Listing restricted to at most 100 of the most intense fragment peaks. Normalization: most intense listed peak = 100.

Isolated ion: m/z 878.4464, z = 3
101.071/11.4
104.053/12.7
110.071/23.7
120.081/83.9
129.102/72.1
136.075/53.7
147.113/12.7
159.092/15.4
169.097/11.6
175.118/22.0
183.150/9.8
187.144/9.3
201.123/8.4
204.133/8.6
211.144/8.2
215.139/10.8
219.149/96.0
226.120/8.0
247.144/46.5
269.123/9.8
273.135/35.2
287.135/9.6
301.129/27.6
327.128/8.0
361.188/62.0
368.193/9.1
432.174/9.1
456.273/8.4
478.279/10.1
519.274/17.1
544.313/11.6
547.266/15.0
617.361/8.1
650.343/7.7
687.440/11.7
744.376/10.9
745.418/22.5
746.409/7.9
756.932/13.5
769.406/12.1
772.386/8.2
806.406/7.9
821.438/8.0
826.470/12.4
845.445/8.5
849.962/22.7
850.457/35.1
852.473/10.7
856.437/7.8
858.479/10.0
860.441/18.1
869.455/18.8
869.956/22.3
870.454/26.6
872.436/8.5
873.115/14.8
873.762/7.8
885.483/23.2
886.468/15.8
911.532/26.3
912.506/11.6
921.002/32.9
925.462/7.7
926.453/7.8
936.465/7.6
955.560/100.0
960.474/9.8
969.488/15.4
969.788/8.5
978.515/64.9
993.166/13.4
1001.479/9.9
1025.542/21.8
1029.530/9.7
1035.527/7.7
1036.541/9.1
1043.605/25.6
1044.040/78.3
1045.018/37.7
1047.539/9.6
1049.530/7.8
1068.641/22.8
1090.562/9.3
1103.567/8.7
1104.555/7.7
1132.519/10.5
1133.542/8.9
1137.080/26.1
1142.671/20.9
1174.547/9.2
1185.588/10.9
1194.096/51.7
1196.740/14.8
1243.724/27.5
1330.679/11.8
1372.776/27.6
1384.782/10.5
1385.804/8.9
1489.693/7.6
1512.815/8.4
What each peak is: 101.071 [Imm-Q] | 104.053 [Imm-M] | 120.081 [Imm-F] | 129.102 [y1-H2O] | 147.113 [y1] | 159.092 [Imm-W] | 183.150 [int LP-CO] | 211.144 [int LP] | 219.149 [a2] | 247.144 [b2] | 273.135 [int NW-CO] | 301.129 [int NW] | 361.188 [b3] | 478.279 [y10²⁺] | 519.274 [a4] | 547.266 [b4] | 617.361 [y6] | 745.418 [y8] | 756.932 [y16²⁺] | 849.962 [y18²⁺] | 850.457 [y18²⁺ 13C] | 872.436 [prec-H2O³⁺] | 885.483 [y19²⁺] | 921.002 [y20²⁺] | 955.560 [y10] | 978.515 [y21²⁺] | 1035.527 [y22-NH3²⁺] | 1044.040 [y22²⁺] | 1068.641 [y11] | 1137.080 [y23²⁺] | 1194.096 [y24²⁺] | 1196.740 [y12]
Proposed peptide: FVNWMDAAGEGAGMKLPLGASGQVVK
Reliability: secure
Molecular formula: C117H185N31O34S2; Calculated monoisotopic mass: 2632.3142 Da; Precursor error: +1.2 ppm; Protein: Ribonuclease (Amuc_0280, B2UMR6); Taxon: Akkermansia muciniphila; Neutral mass: 2632.317 Da; Stretches of unproven order: F1-V2, G9-E10, G11-M14, P17-L18, G19-A20, S21-V25

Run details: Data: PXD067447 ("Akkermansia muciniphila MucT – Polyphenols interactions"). Species of origin: Akkermansia muciniphila ATCC BAA-835. Sample conditions: strain: MucT (ATCC BAA-835); material: cells; medium: basal medium; treatment: vehicle control; time: 12 h. For digestion, trypsin was used. Acquisition details: instrument Orbitrap Exploris 480, fragmentation HCD.